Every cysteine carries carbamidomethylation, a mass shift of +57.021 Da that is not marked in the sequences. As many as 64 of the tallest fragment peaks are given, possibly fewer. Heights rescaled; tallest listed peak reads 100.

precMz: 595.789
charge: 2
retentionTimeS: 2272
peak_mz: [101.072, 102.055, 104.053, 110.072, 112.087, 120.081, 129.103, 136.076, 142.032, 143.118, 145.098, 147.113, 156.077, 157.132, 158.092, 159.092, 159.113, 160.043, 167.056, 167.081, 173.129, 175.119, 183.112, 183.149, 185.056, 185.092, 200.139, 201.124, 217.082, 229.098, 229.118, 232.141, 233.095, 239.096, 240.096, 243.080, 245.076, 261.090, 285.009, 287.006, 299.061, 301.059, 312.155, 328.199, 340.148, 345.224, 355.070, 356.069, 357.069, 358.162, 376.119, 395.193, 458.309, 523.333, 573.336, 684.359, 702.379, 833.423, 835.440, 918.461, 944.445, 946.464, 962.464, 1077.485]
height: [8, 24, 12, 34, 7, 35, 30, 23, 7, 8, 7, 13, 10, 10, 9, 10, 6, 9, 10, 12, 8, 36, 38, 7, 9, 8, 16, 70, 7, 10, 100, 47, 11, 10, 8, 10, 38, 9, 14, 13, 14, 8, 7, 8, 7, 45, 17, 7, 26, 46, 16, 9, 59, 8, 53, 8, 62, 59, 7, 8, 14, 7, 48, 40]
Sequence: LDEMEDILGR
Posterior probability: 0.99
Modified residues: none
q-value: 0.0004
Organism: Salmo salar
Observed mass: 1189.563 Da
Residues the ladder does not order: none
Peak annotations: y1 (175.119); y2 (232.141); y3 (345.224); y4 (458.309); y5 (573.336); y6 (702.379); y7 (833.423); y8 (962.464); y9 (1077.485); b2 (229.118); b3 (358.162); y1-NH3 (158.092); y3-NH3 (328.199); y8-H2O (944.445); b3-H2O (340.148); a2 (201.124); internal-DE-CO (217.082); internal-EM-CO (233.095); internal-EM-H2O (243.080); internal-DE (245.076); internal-EM (261.090); internal-DEM (376.119); E immonium (102.055); M immonium (104.053); R-NH3 immonium (112.087)

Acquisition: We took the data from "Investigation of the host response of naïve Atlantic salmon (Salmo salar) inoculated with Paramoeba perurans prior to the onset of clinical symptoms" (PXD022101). Sample organism: Salmo salar. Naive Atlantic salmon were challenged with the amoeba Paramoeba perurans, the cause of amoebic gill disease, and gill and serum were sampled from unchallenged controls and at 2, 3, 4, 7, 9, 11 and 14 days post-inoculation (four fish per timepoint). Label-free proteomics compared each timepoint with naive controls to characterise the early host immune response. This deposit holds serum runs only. Protein cleavage by trypsin. The instrument in this experiment was Q Exactive; ions were fragmented by HCD.